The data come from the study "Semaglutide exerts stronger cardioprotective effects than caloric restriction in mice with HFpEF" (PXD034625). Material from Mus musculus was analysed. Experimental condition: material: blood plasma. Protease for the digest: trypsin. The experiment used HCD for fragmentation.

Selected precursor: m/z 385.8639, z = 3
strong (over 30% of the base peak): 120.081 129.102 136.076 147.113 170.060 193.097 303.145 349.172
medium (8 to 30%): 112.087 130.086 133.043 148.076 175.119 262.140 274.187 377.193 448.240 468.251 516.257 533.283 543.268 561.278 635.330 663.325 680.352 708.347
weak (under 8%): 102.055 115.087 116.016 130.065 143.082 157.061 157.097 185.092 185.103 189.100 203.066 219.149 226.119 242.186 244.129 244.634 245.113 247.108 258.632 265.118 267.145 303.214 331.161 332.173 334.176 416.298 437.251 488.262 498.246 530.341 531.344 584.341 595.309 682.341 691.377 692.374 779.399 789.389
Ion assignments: 112.087: imm(R-NH3), 120.081: imm(F), 129.102: y_1-H2O, 130.086: y_1-NH3, 136.076: imm(Y), 147.113: y_1, 157.097: int PS-CO, 185.092: int PS, 189.100: b_2²⁺, 193.097: a_1, 203.066: int SD, 244.129: y_2-H2O, 245.113: y_2-NH3, 262.140: y_2, 331.161: y_3-H2O, 334.176: int SFV, 349.172: y_3, 377.193: b_2, 448.240: y_4, 468.251: y_8²⁺, 488.262: int RPSF, 533.283: a_4, 543.268: b_4-H2O, 561.278: b_4, 595.309: y_5, 680.352: a_5, 682.341: y_6, 708.347: b_5, 779.399: y_7
First choice: [Carbamidomethyl]-YRPSFVSDK
Est. probability: 0.90
Modified residues: carbamidomethylation on the N-terminus; Molecular formula: C52H78N14O16; Monoisotopic mass: 1154.5720 Da; Intensity explained: 65%; Bonds covered: 8 of 8; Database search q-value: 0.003; Neutral mass: 1154.570 Da; Residues whose order the peaks leave open: none